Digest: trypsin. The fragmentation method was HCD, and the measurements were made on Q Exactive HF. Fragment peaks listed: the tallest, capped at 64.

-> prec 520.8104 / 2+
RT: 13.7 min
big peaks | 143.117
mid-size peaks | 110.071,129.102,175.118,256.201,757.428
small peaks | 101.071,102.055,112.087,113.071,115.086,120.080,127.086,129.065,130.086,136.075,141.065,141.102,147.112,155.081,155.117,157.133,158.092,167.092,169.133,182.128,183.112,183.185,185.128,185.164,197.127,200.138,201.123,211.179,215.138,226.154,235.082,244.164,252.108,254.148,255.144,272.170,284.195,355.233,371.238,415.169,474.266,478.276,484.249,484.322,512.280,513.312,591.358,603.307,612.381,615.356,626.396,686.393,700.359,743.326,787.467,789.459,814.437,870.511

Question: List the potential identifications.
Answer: [Carbamidomethyl]-IIAAGANVVR
Reliability: high
Competing matches: none in contention

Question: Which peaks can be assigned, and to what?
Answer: {"101.071": "internal AG-28", "112.087": "Imm-R-17", "129.065": "internal AG", "143.117": "a1", "157.133": "internal IA-28", "158.092": "y1-17", "175.118": "y1", "185.128": "internal IA", "256.201": "a2", "284.195": "b2", "355.233": "b3", "615.356": "y6", "686.393": "y7", "757.428": "y8", "870.511": "y9"}

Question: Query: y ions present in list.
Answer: y1, y6, y7, y8 and y9.

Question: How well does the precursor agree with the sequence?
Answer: That is an error of -7.3 ppm, since the calculated m/z is 520.8142.